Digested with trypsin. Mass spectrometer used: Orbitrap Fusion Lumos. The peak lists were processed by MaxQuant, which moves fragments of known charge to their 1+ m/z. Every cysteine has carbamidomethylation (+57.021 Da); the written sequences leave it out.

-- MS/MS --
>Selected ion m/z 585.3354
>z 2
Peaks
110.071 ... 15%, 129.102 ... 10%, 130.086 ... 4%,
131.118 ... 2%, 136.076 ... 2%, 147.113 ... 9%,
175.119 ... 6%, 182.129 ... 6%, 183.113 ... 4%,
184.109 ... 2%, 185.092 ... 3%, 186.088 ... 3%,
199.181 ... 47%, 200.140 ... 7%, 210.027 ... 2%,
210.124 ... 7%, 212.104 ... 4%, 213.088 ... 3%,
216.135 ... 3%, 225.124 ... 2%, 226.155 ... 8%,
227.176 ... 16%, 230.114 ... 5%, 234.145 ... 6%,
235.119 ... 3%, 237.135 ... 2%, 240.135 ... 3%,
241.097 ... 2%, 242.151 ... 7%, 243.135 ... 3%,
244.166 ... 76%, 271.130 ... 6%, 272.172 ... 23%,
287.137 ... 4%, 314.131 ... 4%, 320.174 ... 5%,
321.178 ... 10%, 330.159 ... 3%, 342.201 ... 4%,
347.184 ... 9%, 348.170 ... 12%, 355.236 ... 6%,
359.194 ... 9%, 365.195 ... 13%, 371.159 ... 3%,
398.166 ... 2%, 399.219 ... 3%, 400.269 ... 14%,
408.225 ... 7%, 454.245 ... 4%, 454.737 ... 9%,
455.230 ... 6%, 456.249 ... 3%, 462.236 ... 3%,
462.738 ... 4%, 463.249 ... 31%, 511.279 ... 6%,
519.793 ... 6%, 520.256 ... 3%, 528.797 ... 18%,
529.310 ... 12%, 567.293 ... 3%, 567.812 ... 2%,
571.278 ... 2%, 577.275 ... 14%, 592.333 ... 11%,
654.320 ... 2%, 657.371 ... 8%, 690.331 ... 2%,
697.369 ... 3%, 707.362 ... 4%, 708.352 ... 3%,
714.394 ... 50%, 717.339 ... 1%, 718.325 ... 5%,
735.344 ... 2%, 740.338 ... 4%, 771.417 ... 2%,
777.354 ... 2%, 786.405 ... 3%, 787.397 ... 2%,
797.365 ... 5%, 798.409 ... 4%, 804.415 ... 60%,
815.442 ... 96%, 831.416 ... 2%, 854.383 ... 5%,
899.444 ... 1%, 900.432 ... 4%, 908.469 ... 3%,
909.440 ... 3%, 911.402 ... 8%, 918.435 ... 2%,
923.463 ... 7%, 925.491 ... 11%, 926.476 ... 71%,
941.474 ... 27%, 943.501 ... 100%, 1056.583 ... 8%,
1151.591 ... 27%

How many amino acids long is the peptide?
Residues: 10.

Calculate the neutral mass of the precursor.
That works out to 1168.656 Da: (m/z − 1.00728) × 2.

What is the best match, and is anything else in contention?
LLQTGQEKPR (firm)

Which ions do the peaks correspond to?
mz,ion
175.119,y1 +R
272.172,y2 +P
400.269,y3 +K
529.310,y4 +E
657.371,y5 +Q
714.394,y6 +G
815.442,y7 +T
408.225,y7++
943.501,y8 +Q
1056.583,y9 +L
528.797,y9++
227.176,b2 +LL
355.236,b3 +Q
697.369,y6-NH3
798.409,y7-NH3
399.219,y7-H2O++
925.491,y8-H2O
926.476,y8-NH3
463.249,y8-H2O++
519.793,y9-H2O++
199.181,a2
186.088,GQ internal
212.104,QT-H2O internal
226.155,KP internal
230.114,QT internal
242.151,LQ internal
287.137,QTG internal